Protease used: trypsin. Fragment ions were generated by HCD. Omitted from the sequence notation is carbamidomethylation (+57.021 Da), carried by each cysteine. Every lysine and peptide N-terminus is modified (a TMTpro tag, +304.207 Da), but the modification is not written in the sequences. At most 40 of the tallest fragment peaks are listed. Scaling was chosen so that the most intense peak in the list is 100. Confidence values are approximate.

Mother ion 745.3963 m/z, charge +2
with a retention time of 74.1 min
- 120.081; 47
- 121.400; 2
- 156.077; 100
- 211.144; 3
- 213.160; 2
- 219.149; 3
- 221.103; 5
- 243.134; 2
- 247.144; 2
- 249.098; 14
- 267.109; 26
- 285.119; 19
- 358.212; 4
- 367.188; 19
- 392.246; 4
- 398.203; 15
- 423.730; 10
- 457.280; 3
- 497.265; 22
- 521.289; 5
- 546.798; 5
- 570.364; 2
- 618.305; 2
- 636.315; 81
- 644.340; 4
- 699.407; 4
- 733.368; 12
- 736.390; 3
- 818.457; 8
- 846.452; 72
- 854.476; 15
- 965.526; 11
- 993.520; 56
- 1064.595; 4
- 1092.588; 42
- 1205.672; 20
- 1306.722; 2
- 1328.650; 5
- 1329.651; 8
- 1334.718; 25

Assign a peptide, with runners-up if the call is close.
SEDPLFVLEH, probability 99%

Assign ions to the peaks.
- y1, 156.077
- y2, 285.119
- y3, 398.203
- y5, 644.340
- y7, 854.476
- b1, 392.246
- b2, 521.289
- b3, 636.315
- b4, 733.368
- b5, 846.452
- b6, 993.520
- b7, 1092.588
- b8, 1205.672
- b9, 1334.718
- y2-H2O, 267.109
- b3-H2O, 618.305
- a5, 818.457
- a6, 965.526
- a7, 1064.595
- a9, 1306.722
- precursor-H2O++, 736.390
- internal PL, 211.144
- internal VL, 213.160
- internal FV-CO, 219.149
- internal LE, 243.134
- internal FV, 247.144
- internal PLF, 358.212
- internal PLFV, 457.280
- internal PLFVL, 570.364
- internal PLFVLE, 699.407
- immonium F, 120.081